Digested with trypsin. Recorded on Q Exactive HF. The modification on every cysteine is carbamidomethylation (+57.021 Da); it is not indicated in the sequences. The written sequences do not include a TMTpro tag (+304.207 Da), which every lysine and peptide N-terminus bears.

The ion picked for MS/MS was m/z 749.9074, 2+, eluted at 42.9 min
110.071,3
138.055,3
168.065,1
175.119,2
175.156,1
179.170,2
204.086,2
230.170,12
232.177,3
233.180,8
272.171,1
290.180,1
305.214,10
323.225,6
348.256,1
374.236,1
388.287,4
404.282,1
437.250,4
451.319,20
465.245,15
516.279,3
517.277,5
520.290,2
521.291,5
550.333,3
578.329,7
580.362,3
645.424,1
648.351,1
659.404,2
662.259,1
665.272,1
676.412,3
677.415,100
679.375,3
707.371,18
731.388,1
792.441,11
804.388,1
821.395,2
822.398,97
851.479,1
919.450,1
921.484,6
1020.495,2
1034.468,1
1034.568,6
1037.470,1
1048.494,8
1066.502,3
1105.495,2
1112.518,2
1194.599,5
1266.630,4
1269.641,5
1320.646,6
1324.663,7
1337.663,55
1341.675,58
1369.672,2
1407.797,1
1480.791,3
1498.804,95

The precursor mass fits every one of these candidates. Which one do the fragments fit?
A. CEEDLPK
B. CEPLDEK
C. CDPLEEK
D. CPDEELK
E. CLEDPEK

Select E (CLEDPEK). How many b and y ions does each candidate match? 4 for A, 6 for B, 6 for C, 4 for D and 12 for E.

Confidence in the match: 99%
Assigned peaks: intact tag 305.214, a1 437.250, y1 451.319, b1 465.245, a2 550.333, b2 578.329, y2 580.362, y3-H2O 659.404, y3 677.415, a3 679.375, b3 707.371, y4 792.441, b4-H2O 804.388, b4 822.398, b5 919.450, y5 921.484, a6 1020.495, y6 1034.568, b6 1048.494, parent 1498.804